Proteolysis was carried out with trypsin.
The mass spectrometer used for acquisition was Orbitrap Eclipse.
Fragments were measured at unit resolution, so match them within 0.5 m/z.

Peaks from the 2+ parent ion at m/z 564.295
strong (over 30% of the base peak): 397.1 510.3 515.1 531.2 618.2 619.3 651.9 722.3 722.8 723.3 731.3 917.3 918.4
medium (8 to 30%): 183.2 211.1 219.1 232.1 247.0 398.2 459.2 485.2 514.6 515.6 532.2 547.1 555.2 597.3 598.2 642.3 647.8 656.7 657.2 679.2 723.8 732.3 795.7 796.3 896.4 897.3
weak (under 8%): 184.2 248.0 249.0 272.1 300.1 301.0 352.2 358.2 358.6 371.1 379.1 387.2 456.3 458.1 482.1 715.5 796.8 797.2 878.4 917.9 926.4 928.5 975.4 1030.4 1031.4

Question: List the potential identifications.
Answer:
#1 PLWISPSDGR	high, 99%

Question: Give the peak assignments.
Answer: [(618.2, "y6"), (917.3, "y8"), (731.3, "y7"), (531.2, "y5"), (397.1, "b3"), (510.3, "b4"), (619.3, "y6 isotope"), (896.4, "b8"), (597.3, "b5"), (515.6, "y9++"), (211.1, "b2"), (732.3, "y7 isotope"), (555.2, "precursor-H2O++"), (532.2, "y5 isotope"), (459.2, "y8++"), (232.1, "y2"), (183.2, "a2"), (897.3, "b8 isotope"), (398.2, "b3 isotope"), (598.2, "b5 isotope"), (482.1, "a4"), (1030.4, "y9"), (1031.4, "y9 isotope"), (379.1, "b3-H2O"), (878.4, "b8-H2O")]

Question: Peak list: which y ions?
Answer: y2, y5, y6, y7, y8 and y9.

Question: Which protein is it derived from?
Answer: General transcription and DNA repair factor IIH helicase/translocase subunit XPB/SSL2 (SSL2, Q00578), residues 131 to 140.